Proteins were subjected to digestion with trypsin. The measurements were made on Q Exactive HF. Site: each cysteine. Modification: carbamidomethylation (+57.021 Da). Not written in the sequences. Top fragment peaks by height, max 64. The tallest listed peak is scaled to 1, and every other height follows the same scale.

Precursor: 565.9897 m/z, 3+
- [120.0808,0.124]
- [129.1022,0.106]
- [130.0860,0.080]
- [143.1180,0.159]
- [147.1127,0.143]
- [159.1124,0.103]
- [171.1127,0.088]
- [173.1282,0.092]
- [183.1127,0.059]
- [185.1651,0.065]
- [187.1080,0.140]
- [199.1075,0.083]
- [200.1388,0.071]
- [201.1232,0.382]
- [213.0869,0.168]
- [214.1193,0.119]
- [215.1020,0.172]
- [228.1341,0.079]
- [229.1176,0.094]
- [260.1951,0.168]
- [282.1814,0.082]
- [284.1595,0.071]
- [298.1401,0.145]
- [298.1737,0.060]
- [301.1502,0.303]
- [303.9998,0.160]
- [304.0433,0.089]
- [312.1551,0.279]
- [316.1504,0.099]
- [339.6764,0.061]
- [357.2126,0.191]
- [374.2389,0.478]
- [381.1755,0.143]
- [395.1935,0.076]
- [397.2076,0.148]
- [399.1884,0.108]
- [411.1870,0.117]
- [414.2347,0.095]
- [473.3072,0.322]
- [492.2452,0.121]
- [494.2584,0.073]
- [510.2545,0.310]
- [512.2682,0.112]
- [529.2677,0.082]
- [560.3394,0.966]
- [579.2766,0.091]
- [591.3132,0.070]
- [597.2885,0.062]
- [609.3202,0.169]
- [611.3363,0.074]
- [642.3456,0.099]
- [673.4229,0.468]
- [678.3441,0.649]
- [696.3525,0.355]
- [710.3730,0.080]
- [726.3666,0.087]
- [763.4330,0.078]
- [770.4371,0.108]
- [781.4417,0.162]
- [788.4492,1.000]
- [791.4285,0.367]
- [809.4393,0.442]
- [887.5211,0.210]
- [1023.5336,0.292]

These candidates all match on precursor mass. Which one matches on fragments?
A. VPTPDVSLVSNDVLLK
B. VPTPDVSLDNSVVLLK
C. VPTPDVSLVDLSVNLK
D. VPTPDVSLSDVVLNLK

Candidate C: VPTPDVSLVDLSVNLK.

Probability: 90%
Annotated peaks:
147.1127 → y1
260.1951 → y2
374.2389 → y3
473.3072 → y4
560.3394 → y5
673.4229 → y6
788.4492 → y7
887.5211 → y8
298.1737 → b3
510.2545 → b5
609.3202 → b6
696.3525 → b7
809.4393 → b8
1023.5336 → b10
129.1022 → y1-18
130.0860 → y1-17
357.2126 → y3-17
770.4371 → y7-18
492.2452 → b5-18
591.3132 → b6-18
678.3441 → b7-18
791.4285 → b8-18
781.4417 → a8
159.1124 → internal-VS-28
171.1127 → internal-PT-28
173.1282 → internal-SL-28
183.1127 → internal-SL-18
187.1080 → internal-VS
199.1075 → internal-PT
200.1388 → internal-NL-28
201.1232 → internal-SL
213.0869 → internal-PD
214.1193 → internal-VN
215.1020 → internal-DV
228.1341 → internal-NL
229.1176 → internal-DL
298.1401 → internal-DLS-18
301.1502 → internal-SVN
312.1551 → internal-PDV
316.1504 → internal-DLS
399.1884 → internal-PDVS
411.1870 → internal-PTPD
414.2347 → internal-LSVN
512.2682 → internal-PDVSL
597.2885 → internal-PTPDVS
611.3363 → internal-PDVSLV